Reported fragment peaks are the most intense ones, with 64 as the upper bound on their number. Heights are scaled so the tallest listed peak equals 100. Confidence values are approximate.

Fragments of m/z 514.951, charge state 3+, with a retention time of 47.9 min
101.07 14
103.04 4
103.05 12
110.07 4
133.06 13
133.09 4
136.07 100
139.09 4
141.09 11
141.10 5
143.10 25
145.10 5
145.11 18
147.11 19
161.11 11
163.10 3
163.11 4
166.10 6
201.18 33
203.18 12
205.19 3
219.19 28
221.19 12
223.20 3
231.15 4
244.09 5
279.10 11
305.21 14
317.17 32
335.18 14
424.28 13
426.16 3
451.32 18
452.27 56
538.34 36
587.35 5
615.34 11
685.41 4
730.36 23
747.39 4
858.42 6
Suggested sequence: [iTRAQ8plex]-FYDQFSK[iTRAQ8plex] (almost certain)
PTMs: an iTRAQ 8-plex tag on the N-terminus and an iTRAQ 8-plex tag on K7
Chemical formula: C59[13C]14H107N15[15N]2O19
Matched intensity: 51%
From protein: Heat shock protein 83 (Hsp83, P02828)
Precursor neutral mass: 1541.831 Da
Order not shown by the fragments: none
Labelled peaks: 136.07: immonium Y; 452.27: b1; 538.34: y2; 730.36: b3; 451.32: y1; 305.21: cleaved tag; 101.07: immonium Q; 424.28: a1; 615.34: b2; 279.10: internal YD; 858.42: b4; 587.35: a2; 244.09: internal DQ; 685.41: y3

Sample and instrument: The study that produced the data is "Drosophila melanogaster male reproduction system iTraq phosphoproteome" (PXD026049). In terms of species, the sample is from Drosophila melanogaster. Recorded for this sample: material: male reproductive system (testis, accessory gland, ejaculatory duct, ejaculatory bulb); extract: TiO2 phosphopeptide enrichment; mixed conditions: Wolbachia wMel-infected and uninfected males, 3 replicates each. Proteolysis: trypsin. Recorded with HCD fragmentation (instrument: Q Exactive HF).